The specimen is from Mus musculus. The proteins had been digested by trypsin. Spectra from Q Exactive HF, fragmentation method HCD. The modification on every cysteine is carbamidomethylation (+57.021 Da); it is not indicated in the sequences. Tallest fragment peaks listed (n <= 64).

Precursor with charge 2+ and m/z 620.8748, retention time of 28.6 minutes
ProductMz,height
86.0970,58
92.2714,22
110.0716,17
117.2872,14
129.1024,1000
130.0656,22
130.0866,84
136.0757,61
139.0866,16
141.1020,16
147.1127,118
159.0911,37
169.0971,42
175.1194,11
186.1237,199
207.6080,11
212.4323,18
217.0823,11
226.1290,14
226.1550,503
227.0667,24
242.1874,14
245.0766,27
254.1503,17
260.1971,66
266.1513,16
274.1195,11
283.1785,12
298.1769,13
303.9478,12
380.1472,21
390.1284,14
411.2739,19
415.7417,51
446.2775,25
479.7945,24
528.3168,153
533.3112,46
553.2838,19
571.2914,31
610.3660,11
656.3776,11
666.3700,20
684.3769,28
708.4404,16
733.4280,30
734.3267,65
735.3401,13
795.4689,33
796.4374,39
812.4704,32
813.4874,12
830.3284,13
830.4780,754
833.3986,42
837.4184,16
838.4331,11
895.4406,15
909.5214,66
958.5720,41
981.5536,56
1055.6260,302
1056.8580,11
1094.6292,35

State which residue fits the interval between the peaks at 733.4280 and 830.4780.
Gap 97.0500: proline (P), residue mass 97.0528.

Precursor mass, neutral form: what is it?
By the relation M = (m/z − 1.00728) × 2, M is 1239.735 Da.

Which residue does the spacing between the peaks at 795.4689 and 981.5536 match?
Here the gap is 186.0847, a match for tryptophan (W) with its residue mass of 186.0793.

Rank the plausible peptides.
GKPKPSISWLK
Reliability: secure

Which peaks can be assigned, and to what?
* 129.1024 = y1-H2O
* 830.4780 = y7
* 226.1550 = int(KP)
* 1055.6260 = y9
* 186.1237 = b2
* 528.3168 = y9++
* 147.1127 = y1
* 130.0866 = y1-NH3
* 260.1971 = y2
* 86.0970 = immonium L/I
* 981.5536 = b9
* 415.7417 = y7++
* 533.3112 = y4
* 169.0971 = b2-NH3
* 958.5720 = y8
* 159.0911 = immonium W
* 1094.6292 = b10
* 795.4689 = b8
* 812.4704 = y7-H2O
* 571.2914 = int(PSISW)
* 733.4280 = y6
* 684.3769 = int(PSISWL)
* 446.2775 = y3
* 479.7945 = y8++
* 411.2739 = b4
* 266.1513 = b3-NH3
* 708.4404 = b7
* 242.1874 = y2-H2O
* 298.1769 = int(PSI)
* 283.1785 = b3
* 274.1195 = int(SW)

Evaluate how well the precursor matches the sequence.
Using the theoretical m/z of 620.8742, one obtains an error of +0.9 ppm.

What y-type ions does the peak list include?
y1, y2, y3, y4, y6, y7, y8 and y9.

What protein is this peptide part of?
Titin (Ttn, A2ASS6), residues 29378 to 29388.